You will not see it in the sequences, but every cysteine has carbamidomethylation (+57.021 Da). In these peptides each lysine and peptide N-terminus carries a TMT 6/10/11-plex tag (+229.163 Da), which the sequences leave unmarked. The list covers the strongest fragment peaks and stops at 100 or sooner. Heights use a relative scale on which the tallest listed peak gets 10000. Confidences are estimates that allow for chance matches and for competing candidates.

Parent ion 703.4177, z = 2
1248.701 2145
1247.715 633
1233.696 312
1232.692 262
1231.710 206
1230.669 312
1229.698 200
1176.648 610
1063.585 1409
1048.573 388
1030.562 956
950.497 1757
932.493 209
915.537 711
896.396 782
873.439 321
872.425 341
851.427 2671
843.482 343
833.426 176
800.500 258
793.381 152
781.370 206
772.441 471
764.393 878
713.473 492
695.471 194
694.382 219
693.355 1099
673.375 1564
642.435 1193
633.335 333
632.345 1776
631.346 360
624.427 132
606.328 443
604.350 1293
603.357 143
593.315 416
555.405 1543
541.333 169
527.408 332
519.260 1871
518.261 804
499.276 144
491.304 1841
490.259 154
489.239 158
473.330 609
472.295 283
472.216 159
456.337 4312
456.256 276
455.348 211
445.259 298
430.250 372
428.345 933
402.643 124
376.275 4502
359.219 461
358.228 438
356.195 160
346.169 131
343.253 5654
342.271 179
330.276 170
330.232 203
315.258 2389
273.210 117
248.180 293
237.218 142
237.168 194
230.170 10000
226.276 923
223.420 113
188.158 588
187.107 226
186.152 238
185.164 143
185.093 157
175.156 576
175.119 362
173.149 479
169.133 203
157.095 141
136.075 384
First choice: LLVSASDDK (0.80) or LIVSASDDK (0.15)
Precursor neutral mass: 1404.821 Da
Annotated peaks, assuming the first:
int(VS) 187.107
tag ion 230.170
a(1) 315.258
b(1) 343.253
y(1) 376.275
a(2) 428.345
b(2) 456.337
y(2) 491.304
a(3) 527.408
b(3) 555.405
y(3) 606.328
b(4)-18 624.427
b(4) 642.435
y(4) 693.355
b(5)-18 695.471
b(5) 713.473
y(5) 764.393
b(6) 800.500
y(6)-18 833.426
y(6) 851.427
b(7) 915.537
y(7)-18 932.493
y(7) 950.497
b(8) 1030.562
y(8) 1063.585

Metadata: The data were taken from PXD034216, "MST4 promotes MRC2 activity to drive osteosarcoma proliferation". Derived from Homo sapiens. Sample details: strain: SaOS-2; material: osteosarcoma cells; tmt mix: MST4 overexpression and empty vector control, three replicates each. Enzymatic digestion was performed using trypsin. The instrument in this experiment was Orbitrap Fusion; ions were fragmented by HCD.